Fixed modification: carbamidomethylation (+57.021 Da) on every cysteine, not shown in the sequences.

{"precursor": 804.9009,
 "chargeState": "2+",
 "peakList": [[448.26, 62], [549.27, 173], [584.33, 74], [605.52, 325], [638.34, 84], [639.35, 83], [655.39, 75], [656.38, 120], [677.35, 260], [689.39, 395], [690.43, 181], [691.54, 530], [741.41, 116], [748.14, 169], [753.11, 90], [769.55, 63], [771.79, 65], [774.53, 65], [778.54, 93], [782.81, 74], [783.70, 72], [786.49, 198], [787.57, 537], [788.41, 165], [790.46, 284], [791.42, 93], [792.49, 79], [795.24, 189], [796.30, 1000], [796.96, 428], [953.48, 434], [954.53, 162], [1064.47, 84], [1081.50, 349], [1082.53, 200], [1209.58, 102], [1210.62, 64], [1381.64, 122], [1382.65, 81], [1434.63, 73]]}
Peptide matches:
1) NIGDKQYLQTTGDR, secure
PTMs: none; Formula: C67H109N21O25; Theoretical neutral mass: 1607.7903 Da; Precursor mass error: -1.9 ppm; Share of listed intensity explained: 61%; Bonds covered: 10 of 13; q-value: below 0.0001
Peak assignments: y_4 448.26, y_5 549.27, y_10^2 605.52, b_6-H2O 638.34, b_6 656.38, y_6 677.35, y_12^2 691.54, y_13^2 748.14, y_7 790.46, y_7 M+1 791.42, precursor-H2O^2 796.30, y_8 953.48, y_8 M+1 954.53, y_9-NH3 1064.47, y_9 1081.50, y_9 M+1 1082.53, y_10 1209.58, y_10 M+1 1210.62, y_12 1381.64, y_12 M+1 1382.65, b_13 1434.63

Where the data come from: The sample originates from Magallana gigas. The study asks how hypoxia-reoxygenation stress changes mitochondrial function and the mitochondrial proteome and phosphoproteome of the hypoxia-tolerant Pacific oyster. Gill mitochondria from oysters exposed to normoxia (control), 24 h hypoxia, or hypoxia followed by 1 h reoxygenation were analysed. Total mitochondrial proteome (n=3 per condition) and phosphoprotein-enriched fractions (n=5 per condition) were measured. Conditions of this sample: material: gill mitochondria; extract: phosphoprotein-enriched mitochondrial proteins. Digestion protease: trypsin. The fragment scans are low resolution (about ±0.5 m/z).